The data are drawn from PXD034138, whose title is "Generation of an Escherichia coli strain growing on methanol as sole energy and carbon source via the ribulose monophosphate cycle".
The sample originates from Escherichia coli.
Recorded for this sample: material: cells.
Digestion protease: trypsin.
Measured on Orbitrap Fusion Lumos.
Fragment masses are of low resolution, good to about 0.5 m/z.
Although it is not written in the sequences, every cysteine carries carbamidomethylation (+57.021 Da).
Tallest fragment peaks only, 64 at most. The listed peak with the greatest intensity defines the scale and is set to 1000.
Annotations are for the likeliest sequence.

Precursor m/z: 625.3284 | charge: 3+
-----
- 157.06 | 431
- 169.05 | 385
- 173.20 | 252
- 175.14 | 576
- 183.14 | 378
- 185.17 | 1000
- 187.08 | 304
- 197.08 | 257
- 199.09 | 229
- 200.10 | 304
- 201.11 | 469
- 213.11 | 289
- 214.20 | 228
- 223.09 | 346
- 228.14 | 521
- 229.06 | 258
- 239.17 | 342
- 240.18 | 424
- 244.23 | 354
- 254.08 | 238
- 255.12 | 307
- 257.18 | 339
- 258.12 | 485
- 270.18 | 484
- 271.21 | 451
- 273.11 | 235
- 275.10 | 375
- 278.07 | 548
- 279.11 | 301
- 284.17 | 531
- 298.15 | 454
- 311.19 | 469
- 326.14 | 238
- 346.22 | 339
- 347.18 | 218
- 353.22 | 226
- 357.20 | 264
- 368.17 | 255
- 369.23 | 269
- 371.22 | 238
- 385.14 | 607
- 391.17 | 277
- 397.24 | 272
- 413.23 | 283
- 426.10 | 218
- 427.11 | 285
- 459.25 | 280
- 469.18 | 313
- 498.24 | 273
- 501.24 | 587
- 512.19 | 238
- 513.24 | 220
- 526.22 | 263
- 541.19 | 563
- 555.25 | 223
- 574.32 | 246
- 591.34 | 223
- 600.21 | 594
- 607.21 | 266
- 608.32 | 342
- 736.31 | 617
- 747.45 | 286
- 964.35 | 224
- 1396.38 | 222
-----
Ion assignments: y2 +QK (275.10); y3 +A (346.22); y4 +L (459.25); y6 +YN (736.31); y8 +DL (964.35); b3 +SGK (273.11); b5 +LD (501.24); b6 +V (600.21); b7 +F (747.45); y2-H2O (257.18); b3-H2O (255.12); b4-H2O (368.17); y5-H2O or y9-H2O^2 (555.25)
What it could be:
#1 SGKLDVFYDLYNLAQK (prob. 99%)
Modified residues: none | Molecular formula: C87H132N20O26 | Monoisotopic mass: 1872.9622 Da | Bonds covered: 9 of 15 | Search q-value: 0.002 | Protein: Tail-specific protease (prc, P23865) | Species: Escherichia coli | Neutral mass: 1872.963 Da | Stretches of unproven order: S1-K3, L4-D5, D9-L10, Y11-N12, Q15-K16